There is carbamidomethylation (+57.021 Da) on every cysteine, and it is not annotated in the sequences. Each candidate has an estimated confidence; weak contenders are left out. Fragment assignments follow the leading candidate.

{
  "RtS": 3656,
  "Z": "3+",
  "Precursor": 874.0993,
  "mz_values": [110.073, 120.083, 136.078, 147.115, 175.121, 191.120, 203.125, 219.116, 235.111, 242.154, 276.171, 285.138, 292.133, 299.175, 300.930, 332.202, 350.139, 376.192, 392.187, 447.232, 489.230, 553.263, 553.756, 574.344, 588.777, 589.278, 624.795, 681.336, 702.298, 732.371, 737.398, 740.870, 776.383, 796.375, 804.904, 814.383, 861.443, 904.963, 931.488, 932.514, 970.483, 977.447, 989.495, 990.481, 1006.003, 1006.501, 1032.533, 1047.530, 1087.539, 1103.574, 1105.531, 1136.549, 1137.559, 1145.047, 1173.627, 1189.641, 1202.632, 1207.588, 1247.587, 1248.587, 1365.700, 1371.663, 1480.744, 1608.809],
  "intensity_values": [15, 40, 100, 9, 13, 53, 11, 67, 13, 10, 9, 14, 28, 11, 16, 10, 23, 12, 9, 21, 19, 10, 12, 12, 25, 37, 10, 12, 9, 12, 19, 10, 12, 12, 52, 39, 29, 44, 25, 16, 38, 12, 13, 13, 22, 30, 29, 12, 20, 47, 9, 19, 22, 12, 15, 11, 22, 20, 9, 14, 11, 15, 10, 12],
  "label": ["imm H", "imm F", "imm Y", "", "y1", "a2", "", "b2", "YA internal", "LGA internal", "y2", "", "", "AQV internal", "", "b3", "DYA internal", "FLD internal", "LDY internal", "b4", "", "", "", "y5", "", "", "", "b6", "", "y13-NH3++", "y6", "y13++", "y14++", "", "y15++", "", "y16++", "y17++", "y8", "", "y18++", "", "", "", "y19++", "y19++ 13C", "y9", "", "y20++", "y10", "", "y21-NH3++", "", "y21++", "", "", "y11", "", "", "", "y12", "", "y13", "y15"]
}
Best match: AFLDYAMSLGADYVATGHYAQVTR
Confidence: confident
Mods: none
Calculated monoisotopic mass: 2619.2428 Da
Precursor mass error: +12.7 ppm
Matched intensity: 68%
Backbone bonds with an ion: 19 of 23
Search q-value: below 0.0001
Taxon: Carnobacterium divergens

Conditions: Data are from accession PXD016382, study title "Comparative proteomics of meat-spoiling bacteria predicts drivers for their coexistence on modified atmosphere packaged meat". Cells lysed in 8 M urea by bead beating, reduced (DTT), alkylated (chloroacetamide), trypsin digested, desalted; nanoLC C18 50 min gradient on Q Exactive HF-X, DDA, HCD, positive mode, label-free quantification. The sample: material: bacterial cells; medium: meat simulation medium; time: exponential growth phase. Proteolytic enzyme: trypsin. Mass spectrometer Q Exactive HF-X, fragmentation HCD.